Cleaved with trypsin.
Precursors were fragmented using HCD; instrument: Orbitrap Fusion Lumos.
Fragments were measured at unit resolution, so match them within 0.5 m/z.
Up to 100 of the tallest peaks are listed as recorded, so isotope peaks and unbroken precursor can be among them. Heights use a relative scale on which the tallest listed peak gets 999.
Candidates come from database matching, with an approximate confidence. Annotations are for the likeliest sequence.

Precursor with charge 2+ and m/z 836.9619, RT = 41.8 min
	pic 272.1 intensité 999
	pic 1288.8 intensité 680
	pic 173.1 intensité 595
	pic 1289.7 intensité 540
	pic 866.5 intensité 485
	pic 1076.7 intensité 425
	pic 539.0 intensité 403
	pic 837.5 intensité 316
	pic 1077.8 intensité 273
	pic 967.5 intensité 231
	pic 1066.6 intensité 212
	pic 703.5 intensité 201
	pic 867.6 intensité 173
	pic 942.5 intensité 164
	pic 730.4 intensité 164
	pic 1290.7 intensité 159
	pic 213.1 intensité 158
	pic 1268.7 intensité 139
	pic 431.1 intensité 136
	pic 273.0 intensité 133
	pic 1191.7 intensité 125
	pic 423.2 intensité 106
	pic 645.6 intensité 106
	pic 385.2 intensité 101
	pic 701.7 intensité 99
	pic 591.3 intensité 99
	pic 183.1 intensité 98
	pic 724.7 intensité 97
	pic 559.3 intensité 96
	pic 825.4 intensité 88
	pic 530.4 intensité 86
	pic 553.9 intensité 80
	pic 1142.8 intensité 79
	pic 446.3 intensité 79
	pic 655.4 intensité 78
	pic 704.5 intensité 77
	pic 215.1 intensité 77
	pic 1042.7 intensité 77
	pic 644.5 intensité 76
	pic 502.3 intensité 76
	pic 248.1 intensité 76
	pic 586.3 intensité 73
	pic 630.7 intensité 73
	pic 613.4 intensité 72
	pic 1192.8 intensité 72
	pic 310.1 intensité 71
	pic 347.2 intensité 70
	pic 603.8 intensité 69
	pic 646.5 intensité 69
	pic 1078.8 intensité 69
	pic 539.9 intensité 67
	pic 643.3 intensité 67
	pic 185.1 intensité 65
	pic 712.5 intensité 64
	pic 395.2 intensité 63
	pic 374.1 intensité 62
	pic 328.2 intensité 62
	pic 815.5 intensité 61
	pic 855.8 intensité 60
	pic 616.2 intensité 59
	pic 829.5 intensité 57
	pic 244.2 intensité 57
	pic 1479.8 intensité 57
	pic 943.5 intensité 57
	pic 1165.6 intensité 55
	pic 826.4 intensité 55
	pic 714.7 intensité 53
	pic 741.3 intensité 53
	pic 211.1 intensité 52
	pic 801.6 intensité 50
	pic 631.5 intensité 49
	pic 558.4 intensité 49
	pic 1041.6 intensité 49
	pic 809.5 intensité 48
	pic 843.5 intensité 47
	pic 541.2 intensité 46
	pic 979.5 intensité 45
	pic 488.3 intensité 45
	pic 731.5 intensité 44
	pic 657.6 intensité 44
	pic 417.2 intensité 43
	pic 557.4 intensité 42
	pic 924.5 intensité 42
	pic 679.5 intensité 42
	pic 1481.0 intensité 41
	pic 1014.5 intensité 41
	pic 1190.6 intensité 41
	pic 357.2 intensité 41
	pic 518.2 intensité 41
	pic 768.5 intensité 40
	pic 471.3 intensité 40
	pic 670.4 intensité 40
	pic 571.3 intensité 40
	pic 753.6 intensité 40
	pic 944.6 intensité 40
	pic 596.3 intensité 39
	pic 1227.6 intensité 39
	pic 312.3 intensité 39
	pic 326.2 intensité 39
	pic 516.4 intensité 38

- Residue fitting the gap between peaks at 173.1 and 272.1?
  Gap of 99.0 observed, consistent with residue mass 99.1 for valine (V).

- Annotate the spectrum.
  272.1	b2
1288.8	y12
173.1	b1
1289.7	y12 13C
866.5	y8
1076.7	y10
539.0	y10++
1077.8	y10 13C
703.5	y7
867.6	y8 13C
942.5	a8
1191.7	y11
385.2	b3
701.7	y13++
559.3	y5
446.3	y4
704.5	y7 13C
248.1	y2
1192.8	y11 13C
347.2	y3
646.5	y6
244.2	a2
979.5	y9
357.2	a3
1227.6	b11

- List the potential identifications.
  (+43.01)-EVLPDPIYGSIVVTK
ID confidence: 90%

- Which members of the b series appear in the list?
  b1, b2, b3 and b11.

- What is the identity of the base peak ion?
  That's b2 at m/z 272.1, in other words the first 2 residues (EV), charge 1+.